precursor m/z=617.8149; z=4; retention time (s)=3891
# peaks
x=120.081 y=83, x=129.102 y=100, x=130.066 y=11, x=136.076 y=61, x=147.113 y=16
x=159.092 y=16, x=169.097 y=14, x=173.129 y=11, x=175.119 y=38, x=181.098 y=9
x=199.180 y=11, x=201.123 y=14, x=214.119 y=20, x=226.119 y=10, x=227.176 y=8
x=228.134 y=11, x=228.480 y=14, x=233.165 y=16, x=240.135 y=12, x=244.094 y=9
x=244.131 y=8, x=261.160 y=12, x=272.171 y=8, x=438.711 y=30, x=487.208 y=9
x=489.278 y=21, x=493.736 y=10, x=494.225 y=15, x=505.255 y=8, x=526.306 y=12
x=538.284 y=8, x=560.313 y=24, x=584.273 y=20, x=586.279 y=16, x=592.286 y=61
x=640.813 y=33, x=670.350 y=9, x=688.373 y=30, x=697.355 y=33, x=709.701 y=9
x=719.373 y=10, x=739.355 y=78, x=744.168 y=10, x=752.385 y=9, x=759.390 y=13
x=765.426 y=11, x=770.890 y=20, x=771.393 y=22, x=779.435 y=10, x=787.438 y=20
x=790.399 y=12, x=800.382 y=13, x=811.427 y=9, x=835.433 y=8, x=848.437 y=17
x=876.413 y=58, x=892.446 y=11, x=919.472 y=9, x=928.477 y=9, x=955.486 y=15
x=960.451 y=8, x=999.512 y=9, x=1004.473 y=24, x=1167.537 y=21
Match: VNEKDVDKFLLYQHFSCNIR
Match probability: 0.99
PTMs: none | Chemical formula: C111H170N30O32S | Share of listed intensity explained: 61% | Backbone bonds with an ion: 16 of 19 | Protein's organism: Homo sapiens | Measured neutral mass: 2467.230 Da
Ions assigned:
| m/z | ion |
|---|---|
| 120.081 | imm. F |
| 136.076 | imm. Y |
| 175.119 | y1 |
| 199.180 | internal LL-CO |
| 214.119 | b2 |
| 227.176 | internal LL |
| 228.134 | internal NI |
| 233.165 | internal FL-CO |
| 244.094 | internal NE |
| 244.131 | internal KD |
| 261.160 | internal FL |
| 438.711 | y7++ |
| 493.736 | y8-H2O++ |
| 494.225 | y8-NH3++ |
| 505.255 | y4 |
| 584.273 | y9++ |
| 586.279 | b5 |
| 592.286 | y5 |
| 640.813 | y10++ |
| 697.355 | y11++ |
| 739.355 | y6 |
| 752.385 | y18+++ |
| 770.890 | y12++ |
| 771.393 | y12++ M+1 |
| 790.399 | y19+++ |
| 800.382 | b7 |
| 876.413 | y7 |
| 892.446 | y14++ |
| 928.477 | b8 |
| 999.512 | y16++ |
| 1004.473 | y8 |
| 1167.537 | y9 |

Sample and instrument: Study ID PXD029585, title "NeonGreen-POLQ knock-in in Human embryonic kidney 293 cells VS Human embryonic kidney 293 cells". The origin of the sample is Homo sapiens. Recorded for this sample: strain: HEK-293T; material: nuclear extract; extract: mNeonGreen-Trap immunoprecipitation. Cleaved with trypsin. Data were collected with HCD fragmentation on Orbitrap Exploris 480.